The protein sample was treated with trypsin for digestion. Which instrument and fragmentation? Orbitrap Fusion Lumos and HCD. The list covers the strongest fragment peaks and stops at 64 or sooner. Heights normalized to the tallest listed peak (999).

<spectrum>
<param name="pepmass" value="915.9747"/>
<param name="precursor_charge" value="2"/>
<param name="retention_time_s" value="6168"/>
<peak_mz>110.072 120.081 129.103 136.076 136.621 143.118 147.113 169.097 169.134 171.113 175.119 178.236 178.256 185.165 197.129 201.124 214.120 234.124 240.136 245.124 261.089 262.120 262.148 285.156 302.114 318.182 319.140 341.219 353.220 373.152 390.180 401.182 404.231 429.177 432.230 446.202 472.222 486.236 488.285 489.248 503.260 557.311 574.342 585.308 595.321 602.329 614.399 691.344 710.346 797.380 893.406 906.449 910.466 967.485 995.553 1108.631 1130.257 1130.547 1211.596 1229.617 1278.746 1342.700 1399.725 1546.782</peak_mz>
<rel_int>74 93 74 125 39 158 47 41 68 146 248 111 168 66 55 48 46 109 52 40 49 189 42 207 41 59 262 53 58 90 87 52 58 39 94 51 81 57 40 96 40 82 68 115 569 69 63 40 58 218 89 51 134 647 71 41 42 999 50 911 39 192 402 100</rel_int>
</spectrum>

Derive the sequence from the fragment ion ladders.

A neutral mass of 1829.935 Da follows from the precursor at m/z 915.9747 with charge 2+.

y-ion series, C-terminus onward, starting at 19.018 (water plus a proton):
y1 175.119: +156.101 = R
y2 262.148: +87.029 = S
y(n) 595.321: +333.173 = a gap, left open
y(n) 710.346: +115.025 = D
y(n) 797.380: +87.034 = S
y(n) 910.466: +113.086 = L/I
y(n) 967.485: +57.019 = G
y(n) 1130.547: +163.062 = Y
y(n) 1229.617: +99.070 = V
y(n) 1342.700: +113.083 = L/I
y(n) 1399.725: +57.025 = G
y(n) 1546.782: +147.057 = F
From the last y ion up to MH+: 284.16 = a gap, perhaps Q + R

In the b series, reading runs from the N-terminus and begins at a proton (1.007):
b2 171.113: +170.106 = a gap, perhaps A + V, or G + L/I
b3 285.156: +114.043 = N
b5 489.248: +204.092 = a gap, perhaps F + G
b6 602.329: +113.081 = L/I

Result: <170.106>NFGLVYGLSD<333.173>SR, incomplete where a mass is shown. Mass does not tell L from I, so L stands for either.

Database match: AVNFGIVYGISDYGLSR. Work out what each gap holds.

AV accounts for the 170.106 gap (calc. 170.106).
YGL accounts for the 333.173 gap (calc. 333.169).
Its calculated mass is 1829.931 Da, and the precursor gives 1829.935.

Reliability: 99%
Fragment assignments:
y1	175.119
y2	262.148
y5	595.321
y6	710.346
y7	797.380
y8	910.466
y9	967.485
y10	1130.547
y11	1229.617
y12	1342.700
y13	1399.725
y14	1546.782
b2	171.113
b3	285.156
b5	489.248
b6	602.329
y2-NH3	245.124
y11-H2O	1211.596
b5-NH3	472.222
b6-NH3	585.308
a2	143.118
int(IS)	201.124
int(VN)	214.120
int(NF-CO)	234.124
int(NF)	262.120
int(FGI)	318.182
int(NFG)	319.140
imm(F)	120.081
imm(Y)	136.076